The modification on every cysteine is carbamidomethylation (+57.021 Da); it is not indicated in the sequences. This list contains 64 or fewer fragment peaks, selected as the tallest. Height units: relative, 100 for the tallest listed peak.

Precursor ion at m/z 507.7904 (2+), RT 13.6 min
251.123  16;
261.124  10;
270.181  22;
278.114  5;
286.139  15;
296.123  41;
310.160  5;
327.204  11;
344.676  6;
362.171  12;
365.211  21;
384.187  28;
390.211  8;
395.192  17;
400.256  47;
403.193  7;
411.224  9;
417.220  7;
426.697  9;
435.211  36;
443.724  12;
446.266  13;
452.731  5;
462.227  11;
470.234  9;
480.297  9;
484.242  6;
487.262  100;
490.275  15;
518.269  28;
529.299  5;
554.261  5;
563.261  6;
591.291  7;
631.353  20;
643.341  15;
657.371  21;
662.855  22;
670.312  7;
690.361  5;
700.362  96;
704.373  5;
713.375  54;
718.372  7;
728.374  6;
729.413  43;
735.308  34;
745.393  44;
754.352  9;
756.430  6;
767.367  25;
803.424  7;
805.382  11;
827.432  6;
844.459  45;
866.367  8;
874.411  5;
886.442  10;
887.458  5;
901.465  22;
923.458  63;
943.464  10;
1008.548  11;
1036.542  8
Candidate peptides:
  AVVNLTNQR (confidence 99%)
Calculated mass: 1013.5618 Da
Intensity explained: 16%
Bond coverage: 5 of 8
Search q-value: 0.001
Observed mass: 1013.566 Da
Stretches of unproven order: A1-V2, N7-R9
Interpreted peaks:
ion	m/z
y4-NH3++	251.123
b3+	270.181
y3+	417.220
y4+	518.269
y5+	631.353
y6-NH3+	728.374
y6+	745.393
y7-NH3+	827.432
y7+	844.459

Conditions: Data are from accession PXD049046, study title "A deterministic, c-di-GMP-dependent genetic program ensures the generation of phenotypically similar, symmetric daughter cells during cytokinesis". Species sampled: Myxococcus xanthus. Sample details: material: cells; treatment: biotin 100 µM and cephalexin 35 µg/ml; time: 4 h; medium: 1% CTT liquid medium; extract: streptavidin enrichment of biotinylated proteins, on-bead tryptic digest. Proteins were digested with trypsin. The measurements used Orbitrap Exploris 480 as the mass spectrometer and HCD for fragmentation.